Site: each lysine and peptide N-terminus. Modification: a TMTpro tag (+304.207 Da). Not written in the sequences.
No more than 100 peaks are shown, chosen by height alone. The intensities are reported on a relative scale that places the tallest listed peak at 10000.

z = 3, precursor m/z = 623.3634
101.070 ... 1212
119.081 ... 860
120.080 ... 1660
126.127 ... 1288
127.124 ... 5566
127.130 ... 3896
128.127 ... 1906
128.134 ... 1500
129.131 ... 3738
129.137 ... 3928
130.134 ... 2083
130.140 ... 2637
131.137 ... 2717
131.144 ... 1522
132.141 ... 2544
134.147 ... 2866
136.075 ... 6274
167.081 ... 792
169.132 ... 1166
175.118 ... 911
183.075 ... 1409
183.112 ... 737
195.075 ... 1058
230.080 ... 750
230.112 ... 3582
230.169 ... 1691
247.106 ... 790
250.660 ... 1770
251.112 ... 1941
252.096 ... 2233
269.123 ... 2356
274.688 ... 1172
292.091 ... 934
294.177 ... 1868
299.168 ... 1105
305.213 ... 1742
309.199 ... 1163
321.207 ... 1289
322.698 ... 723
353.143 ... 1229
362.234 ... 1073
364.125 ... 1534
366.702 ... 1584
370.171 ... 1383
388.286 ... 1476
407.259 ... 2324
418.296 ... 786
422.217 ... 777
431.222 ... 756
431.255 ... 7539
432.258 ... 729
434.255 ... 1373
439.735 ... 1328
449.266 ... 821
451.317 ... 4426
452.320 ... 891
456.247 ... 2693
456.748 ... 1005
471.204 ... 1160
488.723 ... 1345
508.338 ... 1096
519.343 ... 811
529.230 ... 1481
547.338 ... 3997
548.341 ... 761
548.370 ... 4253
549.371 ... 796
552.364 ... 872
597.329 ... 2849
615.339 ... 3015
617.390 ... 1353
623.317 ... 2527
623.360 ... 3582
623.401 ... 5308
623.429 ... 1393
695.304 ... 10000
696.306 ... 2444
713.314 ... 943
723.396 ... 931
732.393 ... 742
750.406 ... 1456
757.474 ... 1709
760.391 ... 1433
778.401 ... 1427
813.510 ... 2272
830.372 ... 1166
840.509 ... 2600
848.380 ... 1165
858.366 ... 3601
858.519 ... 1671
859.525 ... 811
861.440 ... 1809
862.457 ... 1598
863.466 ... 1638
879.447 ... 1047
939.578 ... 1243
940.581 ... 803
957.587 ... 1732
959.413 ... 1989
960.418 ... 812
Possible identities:
1. ELPLTVPVS[Phospho]PK - 99%
Formula: C71[13C]14H145N14[15N]4O25P | Mass error: -1.8 ppm | Matched intensity: 43% | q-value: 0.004 | Order not fixed by the main ion series: P3-L4, P7-S9
Matched peaks: 126.127 reporter ion | 127.124 reporter ion | 127.130 reporter ion | 128.127 reporter ion | 128.134 reporter ion | 129.131 reporter ion | 129.137 reporter ion | 130.134 reporter ion | 130.140 reporter ion | 131.137 reporter ion | 131.144 reporter ion | 132.141 reporter ion | 134.147 reporter ion | 274.688 y2^2+ | 305.213 whole tag | 309.199 y3-H3PO4^2+ | 364.125 internal PVS[Phospho] | 407.259 y5-H3PO4^2+ | 434.255 b1 | 451.317 y1 | 452.320 y1 isotope | 456.247 y5^2+ | 456.748 y5^2+ isotope | 519.343 a2 | 547.338 b2 | 548.341 b2 isotope | 548.370 y2 | 549.371 y2 isotope | 617.390 y3-H3PO4 | 623.360 p^3+ | 757.474 b4 | 813.510 y5-H3PO4 | 840.509 b5-H2O | 858.519 b5 | 859.525 b5 isotope | 939.578 b6-H2O | 940.581 b6-H2O isotope | 957.587 b6

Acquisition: Conditions of this sample: fraction: 5. Peptides were generated by digestion with trypsin. Ion dissociation was performed by HCD.